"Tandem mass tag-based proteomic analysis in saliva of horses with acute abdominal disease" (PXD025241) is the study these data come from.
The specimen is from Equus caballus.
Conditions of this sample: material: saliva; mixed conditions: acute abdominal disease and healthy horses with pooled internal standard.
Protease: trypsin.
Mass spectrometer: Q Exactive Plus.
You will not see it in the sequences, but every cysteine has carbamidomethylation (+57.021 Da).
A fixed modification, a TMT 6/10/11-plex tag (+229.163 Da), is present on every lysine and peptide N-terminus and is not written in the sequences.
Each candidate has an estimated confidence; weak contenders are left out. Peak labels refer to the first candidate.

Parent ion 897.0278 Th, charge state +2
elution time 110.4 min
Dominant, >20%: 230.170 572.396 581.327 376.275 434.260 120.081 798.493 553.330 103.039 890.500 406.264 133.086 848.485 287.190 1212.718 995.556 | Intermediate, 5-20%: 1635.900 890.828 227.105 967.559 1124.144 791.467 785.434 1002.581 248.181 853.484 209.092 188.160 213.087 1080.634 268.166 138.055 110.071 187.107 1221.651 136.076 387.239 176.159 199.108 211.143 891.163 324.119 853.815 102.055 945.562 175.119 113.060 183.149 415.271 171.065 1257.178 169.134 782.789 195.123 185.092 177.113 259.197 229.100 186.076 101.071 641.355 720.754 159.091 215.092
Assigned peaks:
376.275: y1 +K
572.396: y3 +PV
798.493: y5 +PE
945.562: y6 +F
1002.581: y7 +G
1212.718: y9 +PL
287.190: b1 +G
434.260: b2 +F
581.327: b3 +F
791.467: b5 +PL
848.485: b6 +G
995.556: b7 +F
1221.651: b9 +PE
259.197: a1
406.264: a2
553.330: a3
967.559: a7
183.149: internal PL-CO
211.143: internal PL
268.166: internal PLG
102.055: immonium E
120.081: immonium F
230.170: intact tag
Assignment: GFFPLGFPEPVK, probability 0.99
Modified residues: only the fixed ones | Theoretical neutral mass: 1792.0329 Da | Explained intensity: 62% | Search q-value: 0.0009 | Measured neutral mass: 1792.041 Da | Residues whose order the peaks leave open: P4-L5, P8-E9, P10-V11